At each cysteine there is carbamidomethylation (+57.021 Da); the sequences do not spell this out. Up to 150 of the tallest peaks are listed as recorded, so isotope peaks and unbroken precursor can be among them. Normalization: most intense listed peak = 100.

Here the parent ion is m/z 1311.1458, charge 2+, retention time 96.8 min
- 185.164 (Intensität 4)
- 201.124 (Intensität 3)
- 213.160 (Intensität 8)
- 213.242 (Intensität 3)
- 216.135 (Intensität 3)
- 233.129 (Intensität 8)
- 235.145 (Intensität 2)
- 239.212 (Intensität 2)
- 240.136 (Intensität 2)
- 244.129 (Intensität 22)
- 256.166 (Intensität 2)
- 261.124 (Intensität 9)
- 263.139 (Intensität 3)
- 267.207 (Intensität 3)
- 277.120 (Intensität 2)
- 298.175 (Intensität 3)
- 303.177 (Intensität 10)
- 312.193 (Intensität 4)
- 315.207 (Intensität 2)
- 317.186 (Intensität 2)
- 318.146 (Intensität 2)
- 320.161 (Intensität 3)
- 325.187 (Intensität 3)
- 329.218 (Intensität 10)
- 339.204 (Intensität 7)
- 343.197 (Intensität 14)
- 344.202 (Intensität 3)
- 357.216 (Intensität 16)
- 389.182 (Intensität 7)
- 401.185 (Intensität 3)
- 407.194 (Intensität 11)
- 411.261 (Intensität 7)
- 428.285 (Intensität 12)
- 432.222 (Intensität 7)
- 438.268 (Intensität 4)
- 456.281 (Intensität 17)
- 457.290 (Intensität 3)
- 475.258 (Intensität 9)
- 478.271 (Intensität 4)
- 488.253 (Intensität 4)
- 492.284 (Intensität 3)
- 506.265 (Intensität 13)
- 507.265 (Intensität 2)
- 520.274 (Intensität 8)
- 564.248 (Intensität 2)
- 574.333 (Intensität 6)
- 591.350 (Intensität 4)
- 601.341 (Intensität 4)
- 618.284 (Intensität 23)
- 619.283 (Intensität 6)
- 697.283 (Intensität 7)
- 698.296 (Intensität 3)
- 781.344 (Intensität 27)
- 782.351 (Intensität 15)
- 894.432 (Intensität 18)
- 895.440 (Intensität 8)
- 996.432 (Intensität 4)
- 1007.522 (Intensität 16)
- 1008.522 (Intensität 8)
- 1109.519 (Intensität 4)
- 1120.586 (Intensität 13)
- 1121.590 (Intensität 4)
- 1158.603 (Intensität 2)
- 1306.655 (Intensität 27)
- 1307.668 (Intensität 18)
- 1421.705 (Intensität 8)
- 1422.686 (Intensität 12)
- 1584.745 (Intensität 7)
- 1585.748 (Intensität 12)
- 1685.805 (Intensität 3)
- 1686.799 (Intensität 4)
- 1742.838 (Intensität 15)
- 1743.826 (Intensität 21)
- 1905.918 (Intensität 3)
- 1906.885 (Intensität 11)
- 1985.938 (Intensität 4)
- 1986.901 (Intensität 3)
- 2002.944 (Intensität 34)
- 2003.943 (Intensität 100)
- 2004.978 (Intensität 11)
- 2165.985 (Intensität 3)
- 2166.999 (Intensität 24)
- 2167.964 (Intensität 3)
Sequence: VLSGVYPYGTYDGEILLYGEEQR [99%]
Modified residues: none | Precursor error: +2.8 ppm | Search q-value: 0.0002 | Measured neutral mass: 2620.277 Da
Peak labels:
mz,ion
185.164,a2
213.160,b2
244.129,internal-SGV
303.177,y2
318.146,internal-PYG
320.161,internal-GVY
329.218,a4
339.204,b4-18
357.216,b4
407.194,internal-SGVY
428.285,a5
432.222,y3
438.268,b5-18
456.281,b5
601.341,b6-18
618.284,y5
619.283,y5+i
697.283,internal-PYGTYD
781.344,y6
782.351,y6+i
894.432,y7
895.440,y7+i
1007.522,y8
1008.522,y8+i
1120.586,y9
1121.590,y9+i
1306.655,y11
1307.668,y11+i
1421.705,y12
1584.745,y13
1585.748,y13+i
1685.805,y14
1686.799,y14+i
1742.838,y15
1905.918,y16
1985.938,y17-17
2002.944,y17
2165.985,y18

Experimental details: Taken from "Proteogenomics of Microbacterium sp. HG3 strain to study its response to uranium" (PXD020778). organism=Microbacterium sp. Sample details: strain: HG3. Proteins were proteolysed with trypsin. Data were collected on Q Exactive HF.